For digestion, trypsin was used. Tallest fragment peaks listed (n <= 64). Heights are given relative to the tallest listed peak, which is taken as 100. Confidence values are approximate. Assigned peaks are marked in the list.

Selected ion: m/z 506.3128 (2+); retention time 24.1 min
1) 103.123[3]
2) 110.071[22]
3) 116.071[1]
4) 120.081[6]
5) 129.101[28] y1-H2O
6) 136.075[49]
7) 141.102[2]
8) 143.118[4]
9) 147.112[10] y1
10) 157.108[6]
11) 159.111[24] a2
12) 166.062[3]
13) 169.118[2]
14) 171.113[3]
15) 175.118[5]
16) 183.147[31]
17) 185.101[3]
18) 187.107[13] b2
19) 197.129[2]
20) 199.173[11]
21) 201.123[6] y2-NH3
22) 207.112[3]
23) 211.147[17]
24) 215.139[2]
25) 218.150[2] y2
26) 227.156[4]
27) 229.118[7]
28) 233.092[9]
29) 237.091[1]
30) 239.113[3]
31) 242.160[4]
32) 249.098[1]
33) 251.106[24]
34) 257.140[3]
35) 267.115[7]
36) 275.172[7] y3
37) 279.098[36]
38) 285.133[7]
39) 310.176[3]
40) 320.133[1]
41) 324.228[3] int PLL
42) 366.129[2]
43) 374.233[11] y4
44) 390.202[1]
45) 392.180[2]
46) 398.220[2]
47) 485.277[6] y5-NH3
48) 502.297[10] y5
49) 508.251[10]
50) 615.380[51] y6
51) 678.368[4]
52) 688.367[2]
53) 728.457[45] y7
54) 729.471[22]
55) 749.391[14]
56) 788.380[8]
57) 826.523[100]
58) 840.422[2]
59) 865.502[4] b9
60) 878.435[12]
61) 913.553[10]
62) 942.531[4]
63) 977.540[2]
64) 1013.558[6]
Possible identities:
* VSPLLQVGAK (favoured, 80%)
* VSPILQVGAK (outside chance, 15%)
These differ only by I and L, which have the same mass.